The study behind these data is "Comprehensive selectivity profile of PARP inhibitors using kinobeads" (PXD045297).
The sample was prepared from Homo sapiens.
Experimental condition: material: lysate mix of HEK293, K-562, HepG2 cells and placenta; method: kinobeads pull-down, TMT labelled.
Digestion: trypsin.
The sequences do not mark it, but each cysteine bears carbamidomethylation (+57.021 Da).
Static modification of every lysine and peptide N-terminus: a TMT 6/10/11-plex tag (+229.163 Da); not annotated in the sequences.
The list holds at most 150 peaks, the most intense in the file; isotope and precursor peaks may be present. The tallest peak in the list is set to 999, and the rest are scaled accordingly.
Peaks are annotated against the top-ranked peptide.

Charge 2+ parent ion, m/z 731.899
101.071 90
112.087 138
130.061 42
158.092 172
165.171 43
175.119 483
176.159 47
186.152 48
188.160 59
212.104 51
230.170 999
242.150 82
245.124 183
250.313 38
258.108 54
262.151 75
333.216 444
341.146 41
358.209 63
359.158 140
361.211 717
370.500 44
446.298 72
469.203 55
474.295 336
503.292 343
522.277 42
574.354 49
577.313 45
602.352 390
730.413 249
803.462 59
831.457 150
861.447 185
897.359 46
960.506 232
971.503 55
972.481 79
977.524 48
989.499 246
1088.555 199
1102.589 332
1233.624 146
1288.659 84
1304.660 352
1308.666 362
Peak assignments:
- 175.119: y1
- 262.151: y2
- 503.292: y4
- 861.447: y7
- 989.499: y8
- 1102.589: y9
- 361.211: b1
- 474.295: b2
- 602.352: b3
- 831.457: b5
- 960.506: b6
- 1088.555: b7
- 1288.659: b9
- 158.092: y1-NH3
- 245.124: y2-NH3
- 358.209: y3-NH3
- 971.503: y8-H2O
- 972.481: y8-NH3
- 333.216: a1
- 446.298: a2
- 574.354: a3
- 803.462: a5
- 242.150: internal IQ
- 258.108: internal EQ
- 341.146: internal QTE-H2O
- 359.158: internal QTE
- 101.071: immonium Q
- 112.087: immonium R-NH3
- 230.170: whole tag
ID: MIQQTEQLSR
Chance of being right: 99%
Mods: only the fixed ones | Backbone bonds with an ion: 8 of 9 | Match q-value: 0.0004 | Protein match: Tyrosine-protein kinase Fer (FER, P16591) | Location: 74-83 | Precursor neutral mass: 1461.783 Da | Order not fixed by the main ion series: Q4-T5